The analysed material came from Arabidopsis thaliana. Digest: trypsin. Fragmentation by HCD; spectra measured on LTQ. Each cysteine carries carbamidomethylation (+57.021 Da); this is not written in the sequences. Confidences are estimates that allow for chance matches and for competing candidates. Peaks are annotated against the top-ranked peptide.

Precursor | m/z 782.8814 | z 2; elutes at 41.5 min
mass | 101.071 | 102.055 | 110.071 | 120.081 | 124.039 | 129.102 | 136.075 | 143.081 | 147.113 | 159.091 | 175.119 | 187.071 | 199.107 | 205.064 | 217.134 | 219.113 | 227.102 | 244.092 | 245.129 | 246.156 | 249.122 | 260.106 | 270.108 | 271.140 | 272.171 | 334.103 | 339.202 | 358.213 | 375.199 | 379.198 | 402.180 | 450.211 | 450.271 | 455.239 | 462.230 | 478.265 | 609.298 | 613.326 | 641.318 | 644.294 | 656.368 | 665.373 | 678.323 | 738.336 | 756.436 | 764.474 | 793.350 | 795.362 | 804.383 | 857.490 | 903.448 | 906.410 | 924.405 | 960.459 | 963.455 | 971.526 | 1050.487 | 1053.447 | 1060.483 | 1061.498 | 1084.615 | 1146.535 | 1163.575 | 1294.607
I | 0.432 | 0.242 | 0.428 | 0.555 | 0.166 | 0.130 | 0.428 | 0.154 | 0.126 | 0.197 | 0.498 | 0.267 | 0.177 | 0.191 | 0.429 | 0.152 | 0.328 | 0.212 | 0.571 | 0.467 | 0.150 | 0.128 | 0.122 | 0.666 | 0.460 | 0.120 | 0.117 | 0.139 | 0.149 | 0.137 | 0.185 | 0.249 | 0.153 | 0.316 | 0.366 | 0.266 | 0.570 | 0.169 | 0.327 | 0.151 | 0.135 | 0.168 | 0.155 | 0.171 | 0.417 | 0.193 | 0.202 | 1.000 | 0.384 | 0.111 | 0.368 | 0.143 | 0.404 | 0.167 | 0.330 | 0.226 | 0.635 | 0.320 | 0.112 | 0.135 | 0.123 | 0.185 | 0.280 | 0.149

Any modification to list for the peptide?
No modification to report.

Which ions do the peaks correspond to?
101.071 [immonium Q]; 143.081 [b2]; 175.119 [y1]; 271.140 [b3]; 402.180 [b4]; 450.211 [y4]; 678.323 [y6]; 793.350 [y7]; 963.455 [y9]; 1050.487 [y10]; 1146.535 [y11-NH3]; 1163.575 [y11]; 1294.607 [y12]

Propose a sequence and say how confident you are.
{"AAQMLSGIDLDSGMR": "highly likely, 90%"}